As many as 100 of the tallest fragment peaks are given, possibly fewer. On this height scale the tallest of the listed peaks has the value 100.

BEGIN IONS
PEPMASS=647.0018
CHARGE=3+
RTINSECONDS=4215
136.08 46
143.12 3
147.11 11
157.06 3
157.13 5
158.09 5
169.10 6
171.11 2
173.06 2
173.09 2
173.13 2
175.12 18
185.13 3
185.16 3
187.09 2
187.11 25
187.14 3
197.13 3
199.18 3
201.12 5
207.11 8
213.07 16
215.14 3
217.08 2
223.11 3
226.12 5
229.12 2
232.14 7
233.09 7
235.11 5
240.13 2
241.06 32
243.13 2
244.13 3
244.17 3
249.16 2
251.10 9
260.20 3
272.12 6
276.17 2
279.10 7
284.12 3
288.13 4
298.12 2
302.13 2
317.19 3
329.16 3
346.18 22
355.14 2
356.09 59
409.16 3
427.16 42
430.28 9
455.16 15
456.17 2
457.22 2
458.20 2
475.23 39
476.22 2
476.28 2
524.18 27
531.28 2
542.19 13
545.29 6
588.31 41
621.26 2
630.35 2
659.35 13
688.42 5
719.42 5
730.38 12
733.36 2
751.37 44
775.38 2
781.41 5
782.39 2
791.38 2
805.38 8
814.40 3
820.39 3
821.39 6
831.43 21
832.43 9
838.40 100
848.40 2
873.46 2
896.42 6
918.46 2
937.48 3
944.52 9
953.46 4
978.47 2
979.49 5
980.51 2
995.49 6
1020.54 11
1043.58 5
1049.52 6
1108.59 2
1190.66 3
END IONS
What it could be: {"YDIDNKFVITANDLAAR": 0.99}
Formula: C86H135N23O28; Monoisotopic mass: 1937.9847 Da; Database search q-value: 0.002
What each peak is: 175.12 y1, 317.19 y3, 430.28 y4, 545.29 y5, 659.35 y6, 730.38 y7, 831.43 y8, 944.52 y9, 1043.58 y10, 1190.66 y11, 279.10 b2, 621.26 b5, 896.42 b7, 995.49 b8, 158.09 y1-17, 814.40 y8-17, 978.47 b8-17, 838.40 b15-18^2+, 251.10 a2, 136.08 Y immonium

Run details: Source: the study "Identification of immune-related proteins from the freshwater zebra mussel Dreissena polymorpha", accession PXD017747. Sample: Dreissena polymorpha. The sample was digested using trypsin. Instrument of acquisition: Q Exactive HF.